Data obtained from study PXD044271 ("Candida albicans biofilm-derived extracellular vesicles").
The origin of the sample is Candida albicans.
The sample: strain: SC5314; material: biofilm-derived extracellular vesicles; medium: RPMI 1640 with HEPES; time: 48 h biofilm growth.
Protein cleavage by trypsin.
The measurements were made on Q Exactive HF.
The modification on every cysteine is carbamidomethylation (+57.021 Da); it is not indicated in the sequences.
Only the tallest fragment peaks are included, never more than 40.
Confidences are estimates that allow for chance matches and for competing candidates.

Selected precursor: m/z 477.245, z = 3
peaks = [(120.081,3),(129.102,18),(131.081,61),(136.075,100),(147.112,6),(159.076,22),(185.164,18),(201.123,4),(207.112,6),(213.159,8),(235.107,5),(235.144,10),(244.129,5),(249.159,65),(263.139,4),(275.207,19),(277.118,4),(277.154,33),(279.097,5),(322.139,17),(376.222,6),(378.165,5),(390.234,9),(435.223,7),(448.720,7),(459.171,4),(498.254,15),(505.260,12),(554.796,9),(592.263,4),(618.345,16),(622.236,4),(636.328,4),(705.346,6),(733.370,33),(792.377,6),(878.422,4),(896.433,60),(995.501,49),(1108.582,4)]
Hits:
1. SAYIVYDLDDKK | 0.99
Formula: C65H100N14O22 | Calculated mass: 1428.7137 Da | Share of listed intensity explained: 95% | Observed mass: 1428.713 Da
Peaks accounted for: 136.075 Y immonium | 249.159 internal-YI-CO | 131.081 a2 | 896.433 y7 | 995.501 y8 | 277.154 internal-YI | 733.370 y6 | 159.076 b2 | 275.207 y2 | 185.164 internal-IV-CO | 129.102 y1-H2O | 322.139 b3 | 618.345 y5 | 498.254 y8 2+ | 505.260 y4 | 235.144 internal-VY-CO | 390.234 y3 | 554.796 y9 2+ | 213.159 internal-IV | 435.223 b4 | 448.720 y7 2+ | 147.112 y1 | 207.112 internal-AY-CO | 376.222 internal-YIV | 235.107 internal-AY | 279.097 internal-YD | 378.165 internal-VYD | 244.129 y4-H2O 2+ | 636.328 y10 2+ | 263.139 internal-VY | 459.171 internal-DLDD | 878.422 y7-H2O | 1108.582 y9